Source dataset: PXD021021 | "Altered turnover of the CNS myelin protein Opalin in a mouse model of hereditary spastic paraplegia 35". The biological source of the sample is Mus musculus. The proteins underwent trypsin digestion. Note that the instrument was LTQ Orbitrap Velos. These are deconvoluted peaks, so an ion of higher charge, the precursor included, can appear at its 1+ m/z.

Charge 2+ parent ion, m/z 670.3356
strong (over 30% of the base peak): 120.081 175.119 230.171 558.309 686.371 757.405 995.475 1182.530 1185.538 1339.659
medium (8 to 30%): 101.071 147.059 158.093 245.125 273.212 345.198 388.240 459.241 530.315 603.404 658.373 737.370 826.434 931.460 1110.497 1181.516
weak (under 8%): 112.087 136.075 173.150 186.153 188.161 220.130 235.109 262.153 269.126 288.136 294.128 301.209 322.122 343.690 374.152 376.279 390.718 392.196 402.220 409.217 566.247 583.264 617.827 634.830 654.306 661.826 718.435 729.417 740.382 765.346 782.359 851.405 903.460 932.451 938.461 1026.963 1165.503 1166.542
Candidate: (+229.16)-DGGVQAC(+71.04)FSR
Probability correct: 99%
Chemical formula: C53[13C]4H91N16[15N]O18S; Calculated mass: 1338.6553 Da; Intensity explained: 62%; Bond coverage: 9 of 9; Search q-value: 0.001; Source protein: Guanine nucleotide-binding protein G(i) subunit alpha-3 (Gnai3, Q9DC51); Protein's organism: Mus musculus; Neutral mass: 1338.657 Da; Order not fixed by the main ion series: none
Fragment matches:
ion	m/z
immonium Q	101.071
immonium R-NH3	112.087
immonium F	120.081
y1-NH3	158.093
y1	175.119
tag ion	230.171
internal-FS	235.109
y2-NH3	245.125
y2	262.153
internal-C(+71.04)F-CO	294.128
internal-C(+71.04)F	322.122
b1	345.198
internal-QAC(+71.04)	374.152
y3-NH3	392.196
b2	402.220
y3	409.217
b3	459.241
a4	530.315
b4	558.309
y4-NH3	566.247
y4	583.264
y5	654.306
a5	658.373
parent-NH3^2+	661.826
b5	686.371
b6-NH3	740.382
b6	757.405
y6-NH3	765.346
y6	782.359
a7	903.460
b7	931.460
y8	938.461
y9	995.475
parent	1339.659